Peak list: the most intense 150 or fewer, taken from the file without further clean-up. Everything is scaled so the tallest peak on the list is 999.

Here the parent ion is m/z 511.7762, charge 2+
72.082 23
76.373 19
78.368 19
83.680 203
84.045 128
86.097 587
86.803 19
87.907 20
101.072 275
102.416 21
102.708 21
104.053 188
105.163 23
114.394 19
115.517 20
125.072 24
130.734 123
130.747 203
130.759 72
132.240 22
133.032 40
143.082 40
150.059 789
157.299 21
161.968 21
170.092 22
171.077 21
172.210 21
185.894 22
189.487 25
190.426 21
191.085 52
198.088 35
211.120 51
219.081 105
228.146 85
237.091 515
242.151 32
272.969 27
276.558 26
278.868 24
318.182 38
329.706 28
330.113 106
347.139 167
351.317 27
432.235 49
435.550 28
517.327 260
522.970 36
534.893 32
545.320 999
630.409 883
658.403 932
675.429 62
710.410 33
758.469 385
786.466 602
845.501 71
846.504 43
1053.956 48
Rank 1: ARFGLIQSM, 99%
Mods: none
Formula: C45H75N13O12S
Precursor mass error: -0.0 ppm
Matched intensity: 80%
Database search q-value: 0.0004
Measured neutral mass: 1021.538 Da
Order not fixed by the main ion series: A1-R2, F3-G4
Fragment matches: y1 150.059, y2 237.091, b2 228.146, b4 432.235, b5 545.320, b6 658.403, b6(2+) 329.706, b7 786.466, y2-18 219.081, y3-18 347.139, b2-17 211.120, a5 517.327, a6 630.409, a7 758.469, int. IQ 242.151, int. FGL 318.182, imm. Q-17 84.045, imm. L/I 86.097, imm. Q 101.072, imm. M 104.053

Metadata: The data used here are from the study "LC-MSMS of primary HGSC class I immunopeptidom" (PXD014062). Sample: Homo sapiens. Sample details: material: ovarian tumor tissue; clinical group: high-grade serous ovarian carcinoma; extract: MHC class I immunoprecipitated peptides (W6/32). Keep in mind that nobody digested this sample with a protease before measuring it. Run on Q Exactive HF.